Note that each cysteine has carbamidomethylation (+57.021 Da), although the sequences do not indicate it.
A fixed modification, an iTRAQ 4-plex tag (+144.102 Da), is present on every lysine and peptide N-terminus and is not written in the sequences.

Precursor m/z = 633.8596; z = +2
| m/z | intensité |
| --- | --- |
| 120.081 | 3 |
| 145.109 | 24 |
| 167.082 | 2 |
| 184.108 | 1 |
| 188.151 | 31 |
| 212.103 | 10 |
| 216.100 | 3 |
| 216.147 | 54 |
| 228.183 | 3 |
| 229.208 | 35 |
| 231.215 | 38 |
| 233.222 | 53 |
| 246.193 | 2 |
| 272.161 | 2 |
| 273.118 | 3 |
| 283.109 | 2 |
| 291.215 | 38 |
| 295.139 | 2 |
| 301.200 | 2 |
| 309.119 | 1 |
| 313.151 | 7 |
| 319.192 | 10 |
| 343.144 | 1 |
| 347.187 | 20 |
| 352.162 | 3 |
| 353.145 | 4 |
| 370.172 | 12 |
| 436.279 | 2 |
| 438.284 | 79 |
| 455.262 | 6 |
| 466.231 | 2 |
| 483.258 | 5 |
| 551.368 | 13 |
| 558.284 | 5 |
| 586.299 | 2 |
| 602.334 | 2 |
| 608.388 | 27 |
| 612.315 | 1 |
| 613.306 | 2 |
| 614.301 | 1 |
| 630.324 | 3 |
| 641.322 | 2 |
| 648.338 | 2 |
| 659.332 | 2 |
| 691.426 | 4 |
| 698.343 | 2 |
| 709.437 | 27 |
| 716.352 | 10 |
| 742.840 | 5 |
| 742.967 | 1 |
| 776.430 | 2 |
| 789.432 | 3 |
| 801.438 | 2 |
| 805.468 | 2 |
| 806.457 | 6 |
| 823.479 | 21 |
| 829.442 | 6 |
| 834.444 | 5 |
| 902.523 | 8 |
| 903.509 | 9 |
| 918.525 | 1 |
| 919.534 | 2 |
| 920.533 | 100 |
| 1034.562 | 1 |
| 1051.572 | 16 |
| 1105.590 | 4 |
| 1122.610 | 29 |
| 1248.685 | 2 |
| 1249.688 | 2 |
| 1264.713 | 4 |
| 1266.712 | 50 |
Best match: AMPNTGIFK
Posterior probability: 99%
Molecular formula: C52[13C]6H95N13[15N]2O14S; Error: +0.1 ppm; Matched intensity: 73%; Observed mass: 1265.705 Da; Order taken from the database: none
Annotated peaks:
920.533,y7
438.284,y2
216.147,b1
1266.712,parent
291.215,y1
188.151,a1
608.388,y4
709.437,y5
145.109,whole tag
823.479,y6
347.187,b2
1051.572,y8
551.368,y3
370.172,PNTG internal
212.103,PN internal
716.352,b6
319.192,a2
903.509,y7-NH3
902.523,y7-H2O
313.151,PNT internal
806.457,y6-NH3
829.442,b7
483.258,PNTGI internal
558.284,b4
691.426,y5-H2O
216.100,NT internal
273.118,NTG internal
630.324,PNTGIF internal
120.081,imm. F
801.438,a7
659.332,b5
805.468,y6-H2O
295.139,PNT-H2O internal
698.343,b6-H2O
272.161,TGI internal
641.322,b5-H2O
184.108,PN-CO internal
343.144,MPN internal

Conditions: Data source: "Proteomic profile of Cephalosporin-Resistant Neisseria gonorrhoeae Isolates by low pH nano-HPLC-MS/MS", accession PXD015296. Sample origin: Neisseria gonorrhoeae. The sample: material: cells; medium: GC agar; time: 20 h growth; extract: whole-cell lysate, tryptic peptides; itraq channels: reference strain ATCC 49226 (114) and three cephalosporin-resistant clinical isolates (115, 116, 117). Cleaved with trypsin. Acquisition was done on Q Exactive.